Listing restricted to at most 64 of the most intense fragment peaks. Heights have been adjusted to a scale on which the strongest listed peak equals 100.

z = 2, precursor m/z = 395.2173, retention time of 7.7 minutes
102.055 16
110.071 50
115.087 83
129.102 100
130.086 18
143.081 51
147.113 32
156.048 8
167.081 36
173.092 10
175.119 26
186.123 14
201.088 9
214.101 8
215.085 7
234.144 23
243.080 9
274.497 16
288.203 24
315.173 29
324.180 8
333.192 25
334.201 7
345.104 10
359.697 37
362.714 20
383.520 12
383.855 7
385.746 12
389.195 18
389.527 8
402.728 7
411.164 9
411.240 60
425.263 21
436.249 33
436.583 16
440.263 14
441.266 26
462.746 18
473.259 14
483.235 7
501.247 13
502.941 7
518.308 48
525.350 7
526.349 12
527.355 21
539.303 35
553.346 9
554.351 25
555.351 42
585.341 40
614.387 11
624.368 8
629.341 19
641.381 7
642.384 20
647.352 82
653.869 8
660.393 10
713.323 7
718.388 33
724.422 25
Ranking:
1) AAEGKWK: 0.98
Modifications: none
Formula: C36H56N10O10
Mass error: +2.5 ppm
Share of listed intensity explained: 41%
Backbone bonds with an ion: 5 of 6
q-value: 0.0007
Observed mass: 788.420 Da
Fragment assignments: 102.055 (E immonium), 115.087 (a2), 129.102 (y1-H2O), 130.086 (y1-NH3), 143.081 (b2), 147.113 (y1), 315.173 (y5-H2O++), 324.180 (y5++), 333.192 (y2), 359.697 (y6++), 501.247 (EGKW internal), 518.308 (y4), 629.341 (y5-H2O), 647.352 (y5), 718.388 (y6)

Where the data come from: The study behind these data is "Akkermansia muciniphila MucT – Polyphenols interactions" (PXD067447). Sample: Akkermansia muciniphila ATCC BAA-835. Conditions of this sample: strain: MucT (ATCC BAA-835); material: cells; medium: basal medium; treatment: vehicle control; time: 12 h. Proteins were digested with trypsin. Recorded with HCD fragmentation (instrument: Orbitrap Exploris 480).